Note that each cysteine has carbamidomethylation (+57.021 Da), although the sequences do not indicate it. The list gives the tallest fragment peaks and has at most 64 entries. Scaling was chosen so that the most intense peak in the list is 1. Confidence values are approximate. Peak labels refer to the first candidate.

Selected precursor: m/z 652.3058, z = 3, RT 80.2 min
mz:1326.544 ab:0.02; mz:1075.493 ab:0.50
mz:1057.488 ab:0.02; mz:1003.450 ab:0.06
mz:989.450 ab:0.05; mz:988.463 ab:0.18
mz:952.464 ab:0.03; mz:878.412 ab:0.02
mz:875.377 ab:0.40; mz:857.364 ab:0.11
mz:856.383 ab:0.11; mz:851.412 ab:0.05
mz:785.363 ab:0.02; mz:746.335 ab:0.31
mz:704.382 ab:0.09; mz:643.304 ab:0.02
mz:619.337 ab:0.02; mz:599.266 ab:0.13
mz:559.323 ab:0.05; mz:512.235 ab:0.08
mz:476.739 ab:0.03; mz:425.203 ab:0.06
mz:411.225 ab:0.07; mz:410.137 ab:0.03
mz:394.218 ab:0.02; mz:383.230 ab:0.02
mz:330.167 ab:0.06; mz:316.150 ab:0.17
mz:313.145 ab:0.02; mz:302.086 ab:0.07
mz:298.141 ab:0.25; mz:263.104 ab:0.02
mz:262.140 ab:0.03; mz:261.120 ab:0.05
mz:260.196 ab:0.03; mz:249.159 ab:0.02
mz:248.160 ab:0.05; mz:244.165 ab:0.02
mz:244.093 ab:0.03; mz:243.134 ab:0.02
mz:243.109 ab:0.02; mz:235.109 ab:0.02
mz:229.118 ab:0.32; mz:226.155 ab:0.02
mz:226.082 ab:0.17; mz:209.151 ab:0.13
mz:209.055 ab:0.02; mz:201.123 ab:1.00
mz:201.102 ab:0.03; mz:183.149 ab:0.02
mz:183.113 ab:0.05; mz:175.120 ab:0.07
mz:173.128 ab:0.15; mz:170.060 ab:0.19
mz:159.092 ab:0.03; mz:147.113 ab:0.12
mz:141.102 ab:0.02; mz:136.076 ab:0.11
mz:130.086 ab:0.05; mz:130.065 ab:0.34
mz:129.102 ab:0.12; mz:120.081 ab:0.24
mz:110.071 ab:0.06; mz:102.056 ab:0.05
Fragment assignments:
102.056	imm. E
120.081	imm. F
129.102	y1-H2O
130.086	y1-NH3
147.113	y1
159.092	imm. W
226.155	b2
260.196	y2
262.140	b4-H2O^2+
476.739	y8^2+
643.304	y11^2+
704.382	y6
851.412	y7
856.383	b7
952.464	y8
1003.450	b8
Call: KPWEEDAFTM(+15.99)SEEVLK
Est. probability: 90%
Alternatives: none
Calculated monoisotopic mass: 1953.9030 Da | Explained intensity: 16% | Bonds covered: 8 of 15 | Observed mass: 1953.896 Da

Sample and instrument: The sample was obtained from Arabidopsis thaliana. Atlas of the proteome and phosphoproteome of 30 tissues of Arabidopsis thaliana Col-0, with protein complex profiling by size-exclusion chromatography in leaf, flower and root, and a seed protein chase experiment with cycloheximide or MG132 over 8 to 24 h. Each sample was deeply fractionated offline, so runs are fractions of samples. Conditions of this sample: strain: Columbia-0; genotype: wild type. Enzyme used for proteolysis: trypsin. Acquired on Q Exactive HF with HCD.